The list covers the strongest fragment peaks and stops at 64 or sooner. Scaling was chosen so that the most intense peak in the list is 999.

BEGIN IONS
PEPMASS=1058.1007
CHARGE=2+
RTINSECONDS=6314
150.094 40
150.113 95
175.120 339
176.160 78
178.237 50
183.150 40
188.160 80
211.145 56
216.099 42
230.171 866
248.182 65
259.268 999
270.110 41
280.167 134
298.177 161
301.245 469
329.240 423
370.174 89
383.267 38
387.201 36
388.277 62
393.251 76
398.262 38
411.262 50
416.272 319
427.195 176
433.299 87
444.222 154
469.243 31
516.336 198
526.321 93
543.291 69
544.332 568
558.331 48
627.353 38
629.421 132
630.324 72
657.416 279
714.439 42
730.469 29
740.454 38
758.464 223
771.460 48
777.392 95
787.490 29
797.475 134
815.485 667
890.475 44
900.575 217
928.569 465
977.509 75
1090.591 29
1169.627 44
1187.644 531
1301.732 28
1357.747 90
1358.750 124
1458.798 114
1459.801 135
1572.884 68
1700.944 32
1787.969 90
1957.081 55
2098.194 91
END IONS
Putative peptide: (tmt)-VSQLTGIPLSIFSVGPDR
How sure: 99%
Close rivals: none in contention
Precursor neutral mass: 2114.187 Da; Residues whose order the peaks leave open: P16-D17
Peak annotations: 175.120 y1 | 183.150 internal-IP-28 | 211.145 internal-IP | 216.099 internal-SQ | 230.171 whole tag | 270.110 internal-GPD | 280.167 internal-PLS-18 | 298.177 internal-PLS | 301.245 a1 | 329.240 b1 | 370.174 y3-17 | 387.201 y3 | 388.277 a2 | 398.262 b2-18 | 411.262 internal-IPLS | 416.272 b2 | 427.195 y4-17 | 444.222 y4 | 516.336 a3 | 526.321 b3-18 | 543.291 y5 | 544.332 b3 | 558.331 internal-PLSIF | 629.421 a4 | 630.324 y6 | 657.416 b4 | 730.469 a5 | 740.454 b5-18 | 758.464 b5 | 777.392 y7 | 787.490 a6 | 797.475 b6-18 | 815.485 b6 | 890.475 y8 | 900.575 a7 | 928.569 b7 | 977.509 y9 | 1090.591 y10 | 1169.627 y11-18 | 1187.644 y11 | 1357.747 y13 | 1358.750 y13 13C | 1458.798 y14 | 1459.801 y14 13C

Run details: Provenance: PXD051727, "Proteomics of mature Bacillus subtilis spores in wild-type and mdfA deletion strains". Sample species: Bacillus subtilis PY79. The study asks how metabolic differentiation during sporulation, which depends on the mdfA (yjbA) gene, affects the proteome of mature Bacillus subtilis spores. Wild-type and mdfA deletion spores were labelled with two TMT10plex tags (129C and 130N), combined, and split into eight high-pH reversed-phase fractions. Proteins were digested with trypsin. Spectrometer: Orbitrap Fusion.